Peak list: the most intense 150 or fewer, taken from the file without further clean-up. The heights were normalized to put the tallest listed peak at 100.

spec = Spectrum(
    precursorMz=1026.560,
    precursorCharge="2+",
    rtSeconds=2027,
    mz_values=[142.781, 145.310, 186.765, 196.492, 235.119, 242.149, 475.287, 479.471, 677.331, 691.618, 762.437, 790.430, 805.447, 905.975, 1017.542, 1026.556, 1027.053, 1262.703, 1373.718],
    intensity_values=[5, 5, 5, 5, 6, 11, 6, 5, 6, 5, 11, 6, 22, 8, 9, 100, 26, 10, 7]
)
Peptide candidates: {"LQSNPHLKEGSVTSVNLTK": 0.90}
Elemental formula: C88H150N26O30
Bond coverage: 6 of 18
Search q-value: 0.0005
Source protein: Aminoacylase-1 (ACY1, Q03154)
Species: Homo sapiens
Precursor neutral mass: 2051.105 Da
Stretches of unproven order: L1-Q2, S3-N4, P5-H6, K8-V12, T13-V15, N16-K19
Labelled peaks:
235.119 int(PH)
242.149 b2
475.287 y4
677.331 b6
762.437 y7
790.430 b7
805.447 y15^2
905.975 y17^2
1017.542 parent-H2O^2
1026.556 parent^2
1027.053 parent^2 M+1
1262.703 y12
1373.718 b13-H2O

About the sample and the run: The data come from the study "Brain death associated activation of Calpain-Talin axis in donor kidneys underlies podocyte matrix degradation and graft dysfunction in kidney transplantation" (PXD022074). Organism(s): Homo sapiens. Sample details: run type: fraction series; material: kidney cortex biopsy, pooled; fraction: gel slice 15. For digestion, trypsin was used. Which instrument? Q Exactive HF.